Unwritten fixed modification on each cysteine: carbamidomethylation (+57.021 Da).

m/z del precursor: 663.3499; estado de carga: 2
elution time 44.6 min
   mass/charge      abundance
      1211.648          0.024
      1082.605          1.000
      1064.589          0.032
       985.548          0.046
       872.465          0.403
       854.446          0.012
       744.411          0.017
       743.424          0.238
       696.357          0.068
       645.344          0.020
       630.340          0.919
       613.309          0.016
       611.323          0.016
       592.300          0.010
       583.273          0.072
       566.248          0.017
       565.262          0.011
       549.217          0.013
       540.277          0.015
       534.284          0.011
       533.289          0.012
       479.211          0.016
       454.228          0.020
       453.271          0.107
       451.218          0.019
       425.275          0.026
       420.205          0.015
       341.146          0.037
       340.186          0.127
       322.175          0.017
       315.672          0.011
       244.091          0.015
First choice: NEPIEIPIGMGR (99%)
Mods: none | Formula: C57H96N16O18S | Matched intensity: 95% | Bonds covered: 8 of 11
Fragment annotation: 244.091 [b2]; 315.672 [y6++]; 322.175 [int EPI-H2O]; 340.186 [int EPI]; 341.146 [b3]; 420.205 [y4]; 453.271 [int PIEI]; 454.228 [b4]; 533.289 [y5]; 565.262 [b5-H2O]; 566.248 [b5-NH3]; 583.273 [b5]; 613.309 [y6-NH3]; 630.340 [y6]; 696.357 [b6]; 743.424 [y7]; 854.446 [y8-H2O]; 872.465 [y8]; 985.548 [y9]; 1064.589 [y10-H2O]; 1082.605 [y10]; 1211.648 [y11]

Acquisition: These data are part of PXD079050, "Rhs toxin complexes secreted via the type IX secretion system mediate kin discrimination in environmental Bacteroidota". Sample origin: Chryseobacterium nematophagum. Experimental condition: material: culture supernatant (secreted proteins); genotype: wild type; time: overnight culture; extract: TCA precipitation. Digested with trypsin. Measured on timsTOF HT.